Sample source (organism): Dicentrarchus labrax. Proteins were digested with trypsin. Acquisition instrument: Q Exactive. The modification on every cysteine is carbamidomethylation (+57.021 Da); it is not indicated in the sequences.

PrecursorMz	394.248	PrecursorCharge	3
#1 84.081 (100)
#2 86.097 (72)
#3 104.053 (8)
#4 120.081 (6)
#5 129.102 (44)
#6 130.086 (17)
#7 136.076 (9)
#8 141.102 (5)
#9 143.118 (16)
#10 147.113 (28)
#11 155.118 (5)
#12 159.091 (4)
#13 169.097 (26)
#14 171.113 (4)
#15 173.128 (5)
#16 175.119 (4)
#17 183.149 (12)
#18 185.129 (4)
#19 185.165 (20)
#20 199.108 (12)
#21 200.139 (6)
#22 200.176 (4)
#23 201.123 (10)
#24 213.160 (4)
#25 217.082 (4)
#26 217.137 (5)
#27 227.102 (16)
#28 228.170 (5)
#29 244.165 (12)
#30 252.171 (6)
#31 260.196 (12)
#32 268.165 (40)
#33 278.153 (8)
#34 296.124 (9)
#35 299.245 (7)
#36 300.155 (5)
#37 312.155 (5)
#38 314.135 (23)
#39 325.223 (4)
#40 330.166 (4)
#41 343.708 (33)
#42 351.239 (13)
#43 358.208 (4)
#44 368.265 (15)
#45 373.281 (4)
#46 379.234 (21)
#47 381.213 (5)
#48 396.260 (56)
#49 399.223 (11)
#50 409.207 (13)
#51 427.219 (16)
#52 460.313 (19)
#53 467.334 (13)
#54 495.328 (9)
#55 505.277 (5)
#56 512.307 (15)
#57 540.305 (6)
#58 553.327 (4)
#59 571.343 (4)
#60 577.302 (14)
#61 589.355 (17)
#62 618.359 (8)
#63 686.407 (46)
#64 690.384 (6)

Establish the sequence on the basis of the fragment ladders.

The precursor's neutral mass is 1179.722 Da, given m/z 394.248 and charge 3+.

We read the y series from the C-terminus, starting from water plus a proton (19.018):
y1 147.113: +128.095 = K
y2 260.196: +113.083 = L/I
y3 373.281: +113.085 = L/I
y4 460.313: +87.032 = S
y5 589.355: +129.042 = E
y6 686.407: +97.052 = P
Interval from the last y ion to the full peptide (MH+): 494.32 = an unread stretch

The b ladder begins at 1.007 (a proton) and is read from the N-terminus:
b2 228.170: +227.163 = possibly K + V (order not shown)
b3 325.223: +97.053 = P
b4 396.260: +71.037 = A
b5 495.328: +99.068 = V

Combined: (227.163 Da)PAVPESLLK. These steps give only the mass of each gap. L is written for L/I.

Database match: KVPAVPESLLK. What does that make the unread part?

KV weighs 227.163, for the gap of 227.163.
Calculated mass 1179.723 Da; observed 1179.722 Da.

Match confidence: 0.99
Matched peaks:
84.08  K-NH3 immonium
86.10  L/I immonium
129.10  y1-H2O
130.09  y1-NH3
147.11  y1
200.18  a2
228.17  b2
260.20  y2
268.17  int(VPA)
296.12  int(PES-H2O)
312.16  int(ESL-H2O)
314.14  int(PES)
325.22  b3
330.17  int(ESL)
343.71  y6 2+
368.27  a4
373.28  y3
379.23  b4-NH3
396.26  b4
427.22  int(PESL)
460.31  y4
467.33  a5
495.33  b5
540.31  int(PESLL)
571.34  y5-H2O
589.36  y5
686.41  y6